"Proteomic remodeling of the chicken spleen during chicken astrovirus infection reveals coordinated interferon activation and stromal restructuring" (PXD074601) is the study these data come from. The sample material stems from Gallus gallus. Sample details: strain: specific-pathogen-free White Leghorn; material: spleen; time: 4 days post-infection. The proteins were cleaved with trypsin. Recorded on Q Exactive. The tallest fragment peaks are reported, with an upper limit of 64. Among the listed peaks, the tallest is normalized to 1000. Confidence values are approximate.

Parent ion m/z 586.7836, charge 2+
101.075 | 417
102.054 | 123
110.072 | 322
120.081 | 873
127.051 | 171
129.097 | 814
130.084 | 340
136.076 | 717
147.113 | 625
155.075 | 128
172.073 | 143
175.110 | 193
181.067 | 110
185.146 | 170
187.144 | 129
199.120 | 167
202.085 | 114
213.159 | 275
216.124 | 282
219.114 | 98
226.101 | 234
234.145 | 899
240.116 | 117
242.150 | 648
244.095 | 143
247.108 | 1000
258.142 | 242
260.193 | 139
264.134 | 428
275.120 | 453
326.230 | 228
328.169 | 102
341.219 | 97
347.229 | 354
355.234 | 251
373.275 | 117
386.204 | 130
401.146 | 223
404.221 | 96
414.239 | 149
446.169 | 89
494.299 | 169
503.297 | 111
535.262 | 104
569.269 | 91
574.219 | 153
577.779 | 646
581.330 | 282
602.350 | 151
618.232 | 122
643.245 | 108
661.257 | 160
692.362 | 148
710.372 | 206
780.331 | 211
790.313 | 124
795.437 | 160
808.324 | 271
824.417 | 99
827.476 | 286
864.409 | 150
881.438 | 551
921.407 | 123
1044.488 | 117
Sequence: QYGNESFLSK - 0.99
PTMs: none
Formula: C52H77N13O18
Calculated monoisotopic mass: 1171.5510 Da
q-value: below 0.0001
Neutral mass: 1171.553 Da
Annotation:
101.075 | 417 ?
102.054 | 123 immonium E
110.072 | 322 ?
120.081 | 873 immonium F
127.051 | 171 ?
129.097 | 814 ?
130.084 | 340 y1-NH3
136.076 | 717 immonium Y
147.113 | 625 y1
155.075 | 128 ?
172.073 | 143 int GN
175.110 | 193 ?
181.067 | 110 ?
185.146 | 170 ?
187.144 | 129 ?
199.120 | 167 ?
202.085 | 114 ?
213.159 | 275 ?
216.124 | 282 ?
219.114 | 98 ?
226.101 | 234 ?
234.145 | 899 y2
240.116 | 117 ?
242.150 | 648 ?
244.095 | 143 int NE
247.108 | 1000 ?
258.142 | 242 ?
260.193 | 139 ?
264.134 | 428 a2
275.120 | 453 ?
326.230 | 228 ?
328.169 | 102 ?
341.219 | 97 ?
347.229 | 354 y3
355.234 | 251 ?
373.275 | 117 ?
386.204 | 130 ?
401.146 | 223 ?
404.221 | 96 ?
414.239 | 149 ?
446.169 | 89 b4-NH3
494.299 | 169 y4
503.297 | 111 ?
535.262 | 104 ?
569.269 | 91 ?
574.219 | 153 b5-H2O
577.779 | 646 precursor-H2O 2+
581.330 | 282 y5
602.350 | 151 ?
618.232 | 122 ?
643.245 | 108 ?
661.257 | 160 b6-H2O
692.362 | 148 y6-H2O
710.372 | 206 y6
780.331 | 211 ?
790.313 | 124 ?
795.437 | 160 ?
808.324 | 271 b7-H2O
824.417 | 99 y7
827.476 | 286 ?
864.409 | 150 y8-NH3
881.438 | 551 y8
921.407 | 123 b8-H2O
1044.488 | 117 ?